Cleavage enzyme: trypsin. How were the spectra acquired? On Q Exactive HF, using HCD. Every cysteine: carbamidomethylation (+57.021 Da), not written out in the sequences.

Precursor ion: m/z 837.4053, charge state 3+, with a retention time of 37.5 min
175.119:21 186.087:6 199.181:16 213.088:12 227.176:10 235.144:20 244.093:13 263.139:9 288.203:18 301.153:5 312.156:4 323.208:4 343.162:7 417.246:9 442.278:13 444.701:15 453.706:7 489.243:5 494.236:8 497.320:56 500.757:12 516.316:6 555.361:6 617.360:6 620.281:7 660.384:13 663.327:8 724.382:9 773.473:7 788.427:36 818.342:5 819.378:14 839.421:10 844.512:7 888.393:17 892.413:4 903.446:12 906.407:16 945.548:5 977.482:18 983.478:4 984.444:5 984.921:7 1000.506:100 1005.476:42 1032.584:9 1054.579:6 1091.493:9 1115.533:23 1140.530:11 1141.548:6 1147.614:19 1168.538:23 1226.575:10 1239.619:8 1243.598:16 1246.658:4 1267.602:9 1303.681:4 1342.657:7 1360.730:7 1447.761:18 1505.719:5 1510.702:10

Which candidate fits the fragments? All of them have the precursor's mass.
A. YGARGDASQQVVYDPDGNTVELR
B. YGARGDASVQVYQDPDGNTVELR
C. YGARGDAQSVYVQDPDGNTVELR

Option C, YGARGDAQSVYVQDPDGNTVELR. In terms of matched b and y ions, the counts are 15 for A, 17 for B and 21 for C.

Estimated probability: 99%
Labelled peaks:
mz,ion
175.119,y1
288.203,y2
417.246,y3
516.316,y4
617.360,y5
788.427,y7
903.446,y8
1000.506,y9
500.757,y9++
1115.533,y10
1243.598,y11
1342.657,y12
1505.719,y13
620.281,b6
819.378,b8
906.407,b9
453.706,b9++
1005.476,b10
1168.538,b11
1267.602,b12
1510.702,b14
983.478,y9-NH3
1226.575,y11-NH3
663.327,y12-NH3++
888.393,b9-H2O
444.701,b9-H2O++
494.236,b10-H2O++
977.482,a10
1239.619,a12
213.088,int(DP)
235.144,int(VY-CO)
244.093,int(QD)
263.139,int(VY)
343.162,int(VQD)
Probably co-isolated: ILSGGVDSTALYPPKR (2+), giving b2 227.176, y4 497.320, y5 660.384, y8 945.548, y9 1032.584, y10 1147.614, y13 1360.730, y14 1447.761